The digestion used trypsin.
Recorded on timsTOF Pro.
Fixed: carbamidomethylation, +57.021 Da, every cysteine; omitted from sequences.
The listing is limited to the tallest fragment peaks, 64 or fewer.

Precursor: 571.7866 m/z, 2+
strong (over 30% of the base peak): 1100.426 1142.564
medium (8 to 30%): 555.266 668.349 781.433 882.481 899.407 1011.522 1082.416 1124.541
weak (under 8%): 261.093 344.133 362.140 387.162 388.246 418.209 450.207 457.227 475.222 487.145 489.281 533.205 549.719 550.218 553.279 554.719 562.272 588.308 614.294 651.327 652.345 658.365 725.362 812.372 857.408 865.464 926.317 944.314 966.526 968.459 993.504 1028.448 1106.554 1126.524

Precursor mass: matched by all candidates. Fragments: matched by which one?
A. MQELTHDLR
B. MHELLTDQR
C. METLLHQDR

METLLHQDR, candidate C.

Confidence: high, 99%
Assigned peaks: 261.093 [b(2)+], 344.133 [b(3)-H2O+], 362.140 [b(3)+], 418.209 [y(3)+], 475.222 [b(4)+], 555.266 [y(4)+], 588.308 [b(5)+], 651.327 [y(5)-NH3+], 668.349 [y(5)+], 725.362 [b(6)+], 781.433 [y(6)+], 865.464 [y(7)-NH3+], 882.481 [y(7)+], 968.459 [b(8)+], 993.504 [y(8)-H2O+], 1011.522 [y(8)+], 1142.564 [parent+]